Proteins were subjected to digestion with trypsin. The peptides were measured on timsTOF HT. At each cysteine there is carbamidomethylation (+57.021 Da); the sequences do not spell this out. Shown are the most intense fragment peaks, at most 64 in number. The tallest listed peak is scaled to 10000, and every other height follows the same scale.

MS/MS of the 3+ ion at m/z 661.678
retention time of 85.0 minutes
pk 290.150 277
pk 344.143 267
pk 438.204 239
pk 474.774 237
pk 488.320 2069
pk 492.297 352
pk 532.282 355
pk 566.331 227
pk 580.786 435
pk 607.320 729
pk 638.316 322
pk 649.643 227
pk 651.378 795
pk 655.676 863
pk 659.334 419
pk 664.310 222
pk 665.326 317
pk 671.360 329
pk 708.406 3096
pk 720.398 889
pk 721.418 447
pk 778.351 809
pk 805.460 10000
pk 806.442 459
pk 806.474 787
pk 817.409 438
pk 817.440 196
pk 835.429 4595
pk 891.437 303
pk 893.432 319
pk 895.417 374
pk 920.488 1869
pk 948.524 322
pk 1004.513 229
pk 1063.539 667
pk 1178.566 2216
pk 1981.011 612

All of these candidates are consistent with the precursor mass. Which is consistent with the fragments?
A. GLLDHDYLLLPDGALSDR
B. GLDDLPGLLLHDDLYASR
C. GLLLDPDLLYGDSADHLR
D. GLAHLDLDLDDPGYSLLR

Option D. Series b and y, matched ions: 1 for A, 0 for B, 0 for C and 14 for D.

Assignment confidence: very strong
What each peak is:
344.143	DLD internal
488.320	y4+
492.297	b5+
532.282	b10++
580.786	b11-H2O++
607.320	b6+
638.316	b12++
651.378	y5+
655.676	parent-H2O+++
708.406	y6+
720.398	b7+
805.460	y7+
817.409	b8-H2O+
835.429	b8+
920.488	y8+
948.524	b9+
1063.539	b10+
1178.566	b11+